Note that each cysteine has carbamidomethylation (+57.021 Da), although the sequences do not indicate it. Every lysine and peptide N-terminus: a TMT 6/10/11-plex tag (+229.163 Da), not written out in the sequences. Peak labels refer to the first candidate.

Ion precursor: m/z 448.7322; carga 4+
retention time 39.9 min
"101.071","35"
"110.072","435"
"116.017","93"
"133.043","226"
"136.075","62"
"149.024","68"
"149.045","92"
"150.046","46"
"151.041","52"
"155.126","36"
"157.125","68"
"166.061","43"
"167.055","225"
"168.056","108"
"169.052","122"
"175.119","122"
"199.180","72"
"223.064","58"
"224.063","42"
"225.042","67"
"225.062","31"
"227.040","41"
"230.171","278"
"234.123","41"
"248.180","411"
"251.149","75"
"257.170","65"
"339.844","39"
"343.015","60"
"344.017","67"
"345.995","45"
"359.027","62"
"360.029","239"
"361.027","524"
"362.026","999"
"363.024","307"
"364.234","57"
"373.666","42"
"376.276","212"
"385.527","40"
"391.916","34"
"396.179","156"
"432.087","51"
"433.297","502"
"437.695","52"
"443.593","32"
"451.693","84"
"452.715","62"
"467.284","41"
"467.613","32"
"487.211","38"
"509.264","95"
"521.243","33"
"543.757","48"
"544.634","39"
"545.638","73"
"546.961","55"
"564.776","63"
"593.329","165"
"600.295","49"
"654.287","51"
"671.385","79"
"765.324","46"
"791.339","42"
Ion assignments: 376.276 y1+, 433.297 y2+, 593.329 y3+, 564.776 b7++, 600.295 b8++, 101.071 immonium Q, 110.072 immonium H, 133.043 immonium C(cam), 230.171 tag ion
Match: ILHCSCQACGK
Confidence: 0.50
Measured neutral mass: 1790.900 Da

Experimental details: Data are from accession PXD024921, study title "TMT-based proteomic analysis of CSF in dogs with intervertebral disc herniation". Sample organism: Canis lupus familiaris. Digestion: trypsin. The experiment used Q Exactive Plus as its mass spectrometer.